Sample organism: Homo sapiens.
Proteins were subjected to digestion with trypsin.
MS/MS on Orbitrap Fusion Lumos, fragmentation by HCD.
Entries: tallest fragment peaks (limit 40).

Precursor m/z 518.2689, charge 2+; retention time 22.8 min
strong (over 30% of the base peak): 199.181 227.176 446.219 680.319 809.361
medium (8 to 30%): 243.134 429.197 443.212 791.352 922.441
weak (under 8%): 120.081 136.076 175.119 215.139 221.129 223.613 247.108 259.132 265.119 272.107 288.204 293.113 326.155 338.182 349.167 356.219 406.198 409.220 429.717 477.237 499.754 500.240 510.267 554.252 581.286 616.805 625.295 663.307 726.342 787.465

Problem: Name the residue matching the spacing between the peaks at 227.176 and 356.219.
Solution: The gap is 129.043, which matches glutamate (E), residue mass 129.043.

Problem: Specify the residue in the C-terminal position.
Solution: Residue: arginine (R).

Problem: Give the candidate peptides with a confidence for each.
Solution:
1) ILEYAPC(pam)R, very likely

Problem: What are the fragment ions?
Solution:
136.076: imm. Y
175.119: y1
199.181: a2
215.139: int(LE-CO)
227.176: b2
243.134: int(LE)
259.132: y4(2+)
265.119: int(EY-CO)
272.107: int(PC(pam))
293.113: int(EY)
349.167: y2
356.219: b3
406.198: int(LEY)
429.197: y3-NH3
446.219: y3
477.237: int(LEYA)
680.319: y5
791.352: y6-H2O
809.361: y6
922.441: y7

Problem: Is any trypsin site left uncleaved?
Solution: No missed sites.

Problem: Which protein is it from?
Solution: Integrin alpha-5 (ITGA5, P08648), residues 186 to 193.

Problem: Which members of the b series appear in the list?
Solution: b2 and b3.